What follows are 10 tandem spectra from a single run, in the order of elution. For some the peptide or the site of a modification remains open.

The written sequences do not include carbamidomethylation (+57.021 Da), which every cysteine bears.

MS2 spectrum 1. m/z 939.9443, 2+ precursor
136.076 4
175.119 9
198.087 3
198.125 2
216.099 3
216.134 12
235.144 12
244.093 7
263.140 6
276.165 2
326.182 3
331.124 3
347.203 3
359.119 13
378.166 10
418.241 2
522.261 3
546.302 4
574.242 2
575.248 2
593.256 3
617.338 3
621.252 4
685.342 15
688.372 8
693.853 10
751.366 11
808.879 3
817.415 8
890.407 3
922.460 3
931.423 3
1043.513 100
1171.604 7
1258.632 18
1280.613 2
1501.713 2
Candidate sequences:
#1 VYDN(+0.98)QSKPEEAAQAATR [0.98]
Protein: Branched chain amino acid ABC transporter, periplasmic amino acid-binding protein (MXAN_6665, Q1CXU1)
Assigned peaks:
- y1 +R, 175.119
- y2 +T, 276.165
- y3 +A, 347.203
- y4 +A, 418.241
- y5 +Q, 546.302
- y6 +A, 617.338
- y7 +A, 688.372
- y8 +E, 817.415
- y10 +PE, 1043.513
- y10++, 522.261
- y11 +K, 1171.604
- y12 +S, 1258.632
- y13++ +Q, 693.853
- y14 +N(+0.98), 1501.713
- y14++, 751.366
- y15++ +D, 808.879
- y16++ +Y, 890.407
- b2 +VY, 263.140
- b3 +D, 378.166
- b5 +N(+0.98)Q, 621.252
- y13-NH3++, 685.342
- a2, 235.144
- a5, 593.256
- p-NH3++, 931.423
- int QS-H2O, 198.087
- int SK-H2O, 198.125
- int QS, 216.099
- int SK, 216.134
- int N(+0.98)Q, 244.093
- int N(+0.98)QS, 331.124
- int DN(+0.98)Q, 359.119
- Y immonium, 136.076

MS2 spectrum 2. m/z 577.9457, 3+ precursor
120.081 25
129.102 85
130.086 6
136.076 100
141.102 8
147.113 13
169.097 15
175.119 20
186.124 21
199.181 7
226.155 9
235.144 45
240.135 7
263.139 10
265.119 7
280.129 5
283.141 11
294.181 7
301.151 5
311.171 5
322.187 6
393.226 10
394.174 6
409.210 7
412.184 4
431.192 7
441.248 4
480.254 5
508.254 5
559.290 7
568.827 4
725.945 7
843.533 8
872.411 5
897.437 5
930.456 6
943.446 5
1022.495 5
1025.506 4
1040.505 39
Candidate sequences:
#1 VYEDGKPATTNN(+0.98)FFK [0.60]
#2 VYEDGKPATTN(+0.98)NFFK [0.40]
Protein: Dipeptidyl-peptidase (MXAN_3774, Q1D5W7)
Assigned peaks (best match):
- y1 +K, 147.113
- y2 +F, 294.181
- y3 +F, 441.248
- y7, 872.411
- y8 +A, 943.446
- y9 +P, 1040.505
- b2 +VY, 263.139
- y1-H2O, 129.102
- y1-NH3, 130.086
- y9-H2O, 1022.495
- a2, 235.144
- int PA-CO, 141.102
- int PA, 169.097
- int GK, 186.124
- int KP, 226.155
- int DGK, 301.151
- F immonium, 120.081
- Y immonium, 136.076

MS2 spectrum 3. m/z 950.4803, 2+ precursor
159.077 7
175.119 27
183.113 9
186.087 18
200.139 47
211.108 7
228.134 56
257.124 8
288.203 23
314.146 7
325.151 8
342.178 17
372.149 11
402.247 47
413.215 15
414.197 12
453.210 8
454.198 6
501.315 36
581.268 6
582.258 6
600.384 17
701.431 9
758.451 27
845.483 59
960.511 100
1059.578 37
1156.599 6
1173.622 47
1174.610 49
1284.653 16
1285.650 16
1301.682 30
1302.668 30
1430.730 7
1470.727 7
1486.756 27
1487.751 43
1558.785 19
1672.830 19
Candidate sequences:
#1 NLNAGQQN(+0.98)VDSGTVVNLR [0.85]
#2 NLNAGQ(+0.98)QNVDSGTVVNLR [0.10]
Protein: TonB-dependent receptor (MXAN_4746, Q1D365)
Assigned peaks (best match):
- y1 +R, 175.119
- y2 +L, 288.203
- y3 +N, 402.247
- y4 +V, 501.315
- y5 +V, 600.384
- y6 +T, 701.431
- y7 +G, 758.451
- y8 +S, 845.483
- y9 +D, 960.511
- y10 +V, 1059.578
- y11 +N(+0.98), 1174.610
- y12 +Q, 1302.668
- y13 +Q, 1430.730
- y14 +G, 1487.751
- y15 +A, 1558.785
- y16 +N, 1672.830
- b2 +NL, 228.134
- b3 +N, 342.178
- b4 +A, 413.215
- y11-H2O, 1156.599
- y12-H2O, 1284.653
- y12-NH3, 1285.650
- y14-NH3, 1470.727
- b2-NH3, 211.108
- b3-NH3, 325.151
- b5-NH3, 453.210
- b6-NH3, 581.268
- a2, 200.139
- int GT, 159.077
- int NA, 186.087
- int QQ, 257.124
- int GQQ, 314.146
- int QQN(+0.98), 372.149

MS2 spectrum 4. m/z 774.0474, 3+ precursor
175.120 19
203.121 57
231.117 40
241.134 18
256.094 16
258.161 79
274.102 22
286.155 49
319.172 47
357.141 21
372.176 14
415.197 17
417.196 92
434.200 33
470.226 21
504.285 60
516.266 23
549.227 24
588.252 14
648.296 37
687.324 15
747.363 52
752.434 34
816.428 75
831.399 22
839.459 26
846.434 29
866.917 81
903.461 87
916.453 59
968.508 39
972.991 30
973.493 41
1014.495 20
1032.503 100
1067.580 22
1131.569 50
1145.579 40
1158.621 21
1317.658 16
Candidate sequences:
#1 TDGTLVAMNRN(+0.98)GEIVVVDDSGR isolated at M+1 [0.80]
#2 TDGTLVAMN(+0.98)RNGEIVVVDDSGR isolated at M+1 [0.10]
Protein: DNA-directed RNA polymerase subunit beta' (rpoC, Q1D7U2)
Assigned peaks (best match):
- y1 +R, 175.120
- y3 +SG, 319.172
- y4 +D, 434.200
- y5 +D, 549.227
- y6 +V, 648.296
- y7 +V, 747.363
- y8 +V, 846.434
- y11 +GEI, 1145.579
- y15++, 831.399
- y16++ +A, 866.917
- y17++ +V, 916.453
- y18++ +L, 972.991
- b3 +TDG, 274.102
- b3-H2O, 256.094
- b4-H2O, 357.141
- b5-H2O, 470.226
- y18++ M+1, 973.493

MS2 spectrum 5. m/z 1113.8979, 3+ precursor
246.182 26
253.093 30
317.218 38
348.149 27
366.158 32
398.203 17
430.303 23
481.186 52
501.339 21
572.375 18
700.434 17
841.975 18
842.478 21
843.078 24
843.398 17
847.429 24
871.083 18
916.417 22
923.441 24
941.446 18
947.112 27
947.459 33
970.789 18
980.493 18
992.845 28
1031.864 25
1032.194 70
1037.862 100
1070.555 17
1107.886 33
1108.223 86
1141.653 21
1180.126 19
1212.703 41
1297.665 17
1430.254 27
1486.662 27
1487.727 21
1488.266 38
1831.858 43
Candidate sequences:
#1 MPHNHQHVLATLHEADASHAEQAIQAALAVK isolated at M+1 [0.60]
#2 MPHN(+0.98)HQHVLATLHEADASHAEQAIQAALAVK [0.25]
Protein: L-glutamate gamma-semialdehyde dehydrogenase (pruA, Q1CZZ5)
Assigned peaks (best match):
- y2 +VK, 246.182
- y3 +A, 317.218
- y4 +L, 430.303
- y5 +A, 501.339
- y6 +A, 572.375
- y7 +Q, 700.434
- y11, 1141.653
- y12 +A, 1212.703
- y19++, 980.493
- y25++, 1297.665
- y27++ +HQ, 1430.254
- b3 +MPH, 366.158
- b16, 1831.858
- b3-H2O, 348.149
- p-NH3+++, 1107.886
- p-NH3+++ M+1, 1108.223

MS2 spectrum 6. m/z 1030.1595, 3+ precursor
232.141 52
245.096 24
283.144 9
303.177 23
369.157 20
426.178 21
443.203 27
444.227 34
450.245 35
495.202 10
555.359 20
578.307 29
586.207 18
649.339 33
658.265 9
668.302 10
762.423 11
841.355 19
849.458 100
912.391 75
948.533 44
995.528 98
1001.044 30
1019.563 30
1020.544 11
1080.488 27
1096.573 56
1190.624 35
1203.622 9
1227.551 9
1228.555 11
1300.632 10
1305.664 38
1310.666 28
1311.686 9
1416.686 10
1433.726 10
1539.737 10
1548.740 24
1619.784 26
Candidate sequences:
#1 PM(+15.99)PQAGDQAPAFQLADQDGNAVSLAQFAGR isolated at M+1 [0.98]
Protein: thioredoxin-dependent peroxiredoxin (MXAN_6624, Q1CXY1)
Assigned peaks:
- y2 +GR, 232.141
- y3 +A, 303.177
- y4 +F, 450.245
- y5 +Q, 578.307
- y6 +A, 649.339
- y7 +L, 762.423
- y8 +S, 849.458
- y9 +V, 948.533
- y10 +A, 1019.563
- y12 +GN, 1190.624
- y13 +D, 1305.664
- y14 +Q, 1433.726
- y15 +D, 1548.740
- y16 +A, 1619.784
- b2 +PM(+15.99), 245.096
- b8, 841.355
- b9 +A, 912.391
- b11 +PA, 1080.488
- b12 +F, 1227.551
- b15 +QLA, 1539.737
- y14-NH3, 1416.686
- y26-H2O++, 1300.632
- int PAFQ, 444.227
- b12 M+1, 1228.555

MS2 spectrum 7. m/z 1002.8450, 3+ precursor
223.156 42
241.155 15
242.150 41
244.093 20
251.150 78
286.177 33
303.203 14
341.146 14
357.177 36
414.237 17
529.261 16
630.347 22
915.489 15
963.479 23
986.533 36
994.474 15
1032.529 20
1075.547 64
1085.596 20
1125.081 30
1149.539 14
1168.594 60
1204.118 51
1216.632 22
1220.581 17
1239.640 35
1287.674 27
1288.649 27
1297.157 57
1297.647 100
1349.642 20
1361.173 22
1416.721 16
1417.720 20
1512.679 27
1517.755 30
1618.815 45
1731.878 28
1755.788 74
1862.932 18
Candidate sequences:
#1 TALQN(+0.98)AASVSSLMLTTEAMVAERPKEEK [0.99]
Protein: Chaperonin GroEL 2 (groEL2, Q1D2S1)
Assigned peaks:
- y5, 630.347
- y7 +ER, 915.489
- y8 +A, 986.533
- y9 +V, 1085.596
- y10 +M, 1216.632
- y11 +A, 1287.674
- y12 +E, 1416.721
- y13 +T, 1517.755
- y14 +T, 1618.815
- y15 +L, 1731.878
- y16 +M, 1862.932
- y19++ +SSL, 1075.547
- y20++ +V, 1125.081
- y21++ +S, 1168.594
- y22++ +A, 1204.118
- y23++ +A, 1239.640
- y24++ +N(+0.98), 1297.157
- y25++ +Q, 1361.173
- y26++ +L, 1417.720
- b3 +TAL, 286.177
- b4 +Q, 414.237
- b5 +N(+0.98), 529.261
- y24-NH3++, 1288.649
- int LQ, 242.150
- int QN(+0.98), 244.093
- int LQN(+0.98), 357.177
- y24++ M+1, 1297.647

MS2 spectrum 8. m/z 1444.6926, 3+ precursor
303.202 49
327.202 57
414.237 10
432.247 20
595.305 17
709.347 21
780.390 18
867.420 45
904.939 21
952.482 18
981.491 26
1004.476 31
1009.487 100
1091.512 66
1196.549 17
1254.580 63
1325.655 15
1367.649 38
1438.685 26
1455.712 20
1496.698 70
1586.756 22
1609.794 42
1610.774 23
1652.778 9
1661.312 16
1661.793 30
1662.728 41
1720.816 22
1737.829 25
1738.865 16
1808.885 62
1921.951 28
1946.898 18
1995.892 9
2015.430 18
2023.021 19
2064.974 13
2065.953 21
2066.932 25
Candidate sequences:
#1 LVNLGCGTGHPSYVMSSSFANQTIAQIELYSHSANYEVGK isolated at M+2 [0.90]
#2 LVNLGCGTGHPSYVMSSSFAN(+0.98)QTIAQIELYSHSANYEVGK isolated at M+1 [0.05]
Protein: Adenosylhomocysteinase (ahcY, Q1CY84)
Assigned peaks (best match):
- y3 +VGK, 303.202
- y4 +E, 432.247
- y5 +Y, 595.305
- y6 +N, 709.347
- y7 +A, 780.390
- y8 +S, 867.420
- y9 +H, 1004.476
- y10 +S, 1091.512
- y11 +Y, 1254.580
- y12 +L, 1367.649
- y13 +E, 1496.698
- y14 +I, 1609.794
- y15 +Q, 1737.829
- y16 +A, 1808.885
- y16++, 904.939
- y17 +I, 1921.951
- y18 +T, 2023.021
- y30++, 1661.312
- b3 +LVN, 327.202
- b10, 1009.487
- b14, 1455.712
- b15 +M, 1586.756
- b20, 2065.953
- y4-H2O, 414.237
- y15-NH3, 1720.816
- y17-H2O++, 952.482
- y30-NH3++, 1652.778
- b14-NH3, 1438.685
- b23-NH3++, 1196.549
- a10, 981.491

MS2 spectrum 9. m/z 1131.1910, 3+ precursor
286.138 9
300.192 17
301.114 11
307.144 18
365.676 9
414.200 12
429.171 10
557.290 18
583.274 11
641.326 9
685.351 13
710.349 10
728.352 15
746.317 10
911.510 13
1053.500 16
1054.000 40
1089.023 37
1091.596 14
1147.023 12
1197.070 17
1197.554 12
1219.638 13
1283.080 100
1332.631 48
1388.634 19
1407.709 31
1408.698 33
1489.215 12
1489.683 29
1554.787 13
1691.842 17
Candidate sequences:
#1 SVLN(+0.98)GQQVGDTDAGPEMHFSFFDLIQHLCK [0.55]
#2 SVLNGQ(+0.98)QVGDTDAGPEMHFSFFDLIQHLCK [0.30]
#3 SVLNGQQ(+0.98)VGDTDAGPEMHFSFFDLIQHLCK [0.05]
Protein: Fumarylacetoacetate hydrolase (MXAN_6349, Q1CYQ0)
Assigned peaks (best match):
- y2 +CK, 307.144
- y4 +HL, 557.290
- y5 +Q, 685.351
- y7 +LI, 911.510
- y11, 1407.709
- y12 +F, 1554.787
- y13 +H, 1691.842
- y17++, 1053.500
- y18++ +A, 1089.023
- y20++ +TD, 1197.070
- y22++ +GD, 1283.080
- y23++ +V, 1332.631
- b3 +SVL, 300.192
- b7, 728.352
- b6-NH3, 583.274
- b7-H2O, 710.349
- b12-H2O, 1197.554
- int LN(+0.98)G, 286.138
- int N(+0.98)GQ, 301.114
- int LN(+0.98)GQ, 414.200
- int N(+0.98)GQQ, 429.171
- y17++ M+1, 1054.000

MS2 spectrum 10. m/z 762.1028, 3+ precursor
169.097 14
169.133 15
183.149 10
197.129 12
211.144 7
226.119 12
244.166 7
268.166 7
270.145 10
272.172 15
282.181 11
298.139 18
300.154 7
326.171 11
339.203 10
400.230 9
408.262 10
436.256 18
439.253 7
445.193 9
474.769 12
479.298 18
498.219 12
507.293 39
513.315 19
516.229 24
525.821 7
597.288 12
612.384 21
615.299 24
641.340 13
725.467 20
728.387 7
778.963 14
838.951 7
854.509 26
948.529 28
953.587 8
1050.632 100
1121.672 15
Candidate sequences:
#1 N(+0.98)SIEAVIPAGPLAPVEIVIQPR [0.98]
Protein: Outer membrane efflux protein domain protein (MXAN_6487, Q1CYB4)
Assigned peaks:
- y2 +PR, 272.172
- y3 +Q, 400.230
- y4 +I, 513.315
- y5 +V, 612.384
- y6 +I, 725.467
- y7 +E, 854.509
- y8 +V, 953.587
- y9 +P, 1050.632
- y9++, 525.821
- y10 +A, 1121.672
- y15++, 778.963
- b4, 445.193
- b5 +A, 516.229
- b6 +V, 615.299
- b7 +I, 728.387
- b3-H2O, 298.139
- b5-H2O, 498.219
- b6-H2O, 597.288
- int PA, 169.097
- int PV-CO, 169.133
- int IP-CO, 183.149
- int PV, 197.129
- int IP, 211.144
- int QP, 226.119
- int GPL, 268.166
- int IPA, 282.181
- int EAV, 300.154
- int PVE, 326.171
- int IQP, 339.203
- int PAGPL, 436.256
- int PVEI, 439.253
- int PAGPLA, 507.293

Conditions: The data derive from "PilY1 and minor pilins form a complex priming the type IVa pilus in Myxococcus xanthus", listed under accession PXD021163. The biological material was derived from Myxococcus xanthus DK 1622. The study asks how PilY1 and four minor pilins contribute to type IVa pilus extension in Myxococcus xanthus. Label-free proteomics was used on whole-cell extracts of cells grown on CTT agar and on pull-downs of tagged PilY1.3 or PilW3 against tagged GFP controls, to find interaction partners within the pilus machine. Cells lysed in 2% SLS at 95 °C, reduced (TCEP), alkylated (iodoacetamide), acetone precipitated, trypsin digested, C18 desalted; nanoLC C18 120 min gradient on Q Exactive Plus, data-dependent MS/MS, label-free quantification (iBAQ). The sample: strain: DK1622 derivative. Proteins were cut into peptides with trypsin.